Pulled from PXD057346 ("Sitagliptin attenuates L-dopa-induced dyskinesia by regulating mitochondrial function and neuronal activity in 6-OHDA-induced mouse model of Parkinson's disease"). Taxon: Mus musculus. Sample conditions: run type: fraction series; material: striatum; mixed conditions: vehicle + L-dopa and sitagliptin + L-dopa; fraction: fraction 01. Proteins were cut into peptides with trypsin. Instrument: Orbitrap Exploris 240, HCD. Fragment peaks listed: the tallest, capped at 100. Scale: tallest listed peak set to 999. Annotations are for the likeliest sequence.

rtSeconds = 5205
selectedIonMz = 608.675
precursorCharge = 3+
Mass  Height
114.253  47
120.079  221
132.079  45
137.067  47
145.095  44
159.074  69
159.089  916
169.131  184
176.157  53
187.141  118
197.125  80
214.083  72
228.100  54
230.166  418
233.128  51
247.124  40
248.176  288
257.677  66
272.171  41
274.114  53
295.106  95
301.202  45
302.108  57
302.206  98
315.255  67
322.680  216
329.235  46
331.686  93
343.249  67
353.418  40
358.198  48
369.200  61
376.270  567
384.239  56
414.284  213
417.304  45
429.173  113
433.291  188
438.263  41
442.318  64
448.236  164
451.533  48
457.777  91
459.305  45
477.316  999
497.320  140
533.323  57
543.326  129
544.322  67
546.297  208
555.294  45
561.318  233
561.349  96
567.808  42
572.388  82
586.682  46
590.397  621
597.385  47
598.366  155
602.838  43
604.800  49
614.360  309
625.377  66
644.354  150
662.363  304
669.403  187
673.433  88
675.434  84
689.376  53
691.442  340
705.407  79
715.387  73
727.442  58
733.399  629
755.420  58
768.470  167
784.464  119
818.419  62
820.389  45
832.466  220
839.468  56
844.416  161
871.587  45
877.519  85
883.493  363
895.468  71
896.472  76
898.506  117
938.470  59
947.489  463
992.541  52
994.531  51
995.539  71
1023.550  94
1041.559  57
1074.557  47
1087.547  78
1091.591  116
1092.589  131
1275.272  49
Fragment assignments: 477.316: y2, 159.089: imm. W, 733.399: b5, 590.397: y3, 376.270: y1, 947.489: b7, 230.166: whole tag, 883.493: b7-CH4SO, 691.442: y4, 662.363: b4, 561.318: b3, 832.466: b6, 669.403: b5-CH4SO, 768.470: b6-CH4SO, 448.236: b2, 598.366: b4-CH4SO, 644.354: b4-H2O, 497.320: b3-CH4SO, 673.433: y4-H2O, 877.519: y5, 572.388: y3-H2O, 705.407: a5, 715.387: b5-H2O, 302.108: int(DW), 533.323: a3, 384.239: b2-CH4SO, 274.114: int(DW-CO), 992.541: y6, 459.305: y2-H2O, 301.202: b1
Peptide: (tmt)-AM(ox)LTAVDWTLTK(tmt)
Certainty: 99%
Modifications: a TMT 6/10/11-plex tag on the N-terminus, oxidation on M2 and a TMT 6/10/11-plex tag on K12
Formula: C77[13C]8H140N16[15N]2O23S
Backbone bonds with an ion: 11 of 11